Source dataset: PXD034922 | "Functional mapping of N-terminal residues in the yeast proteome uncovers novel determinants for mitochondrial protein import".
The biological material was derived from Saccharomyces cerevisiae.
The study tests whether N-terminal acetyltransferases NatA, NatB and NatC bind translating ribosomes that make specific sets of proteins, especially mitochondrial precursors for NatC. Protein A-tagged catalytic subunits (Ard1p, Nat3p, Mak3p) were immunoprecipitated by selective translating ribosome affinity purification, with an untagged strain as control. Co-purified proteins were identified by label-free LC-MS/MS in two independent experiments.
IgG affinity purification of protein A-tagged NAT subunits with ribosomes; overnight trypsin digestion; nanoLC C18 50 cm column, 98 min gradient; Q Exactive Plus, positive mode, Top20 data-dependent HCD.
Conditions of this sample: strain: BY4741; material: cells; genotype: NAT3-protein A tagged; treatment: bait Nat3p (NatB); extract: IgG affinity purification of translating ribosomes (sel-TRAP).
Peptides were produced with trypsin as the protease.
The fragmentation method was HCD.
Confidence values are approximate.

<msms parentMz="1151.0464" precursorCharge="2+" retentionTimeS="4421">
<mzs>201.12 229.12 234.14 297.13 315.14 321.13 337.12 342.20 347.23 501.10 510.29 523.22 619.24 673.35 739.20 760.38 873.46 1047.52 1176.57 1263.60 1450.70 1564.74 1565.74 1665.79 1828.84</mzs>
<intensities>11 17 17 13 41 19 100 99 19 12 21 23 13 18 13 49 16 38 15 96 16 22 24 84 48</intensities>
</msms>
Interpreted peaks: {"b3": 342.20, "y11": 1263.60, "y15": 1665.79, "y6": 760.38, "y16": 1828.84, "y9": 1047.52, "y14 isotope": 1565.74, "int DIMY": 523.22, "y14": 1564.74, "y4": 510.29, "y3": 347.23, "y5": 673.35, "b2": 229.12, "y2": 234.14, "y7": 873.46, "y10": 1176.57, "a2": 201.12}
Putative peptide: LDIMYTDSVSESSLSYYLSK, probability 99%
Chemical formula: C102H157N21O37S
Mass error: +0.5 ppm
Matched intensity: 73%
Cleavages seen: 14 of 19
Protein's organism: Saccharomyces cerevisiae
Observed mass: 2300.078 Da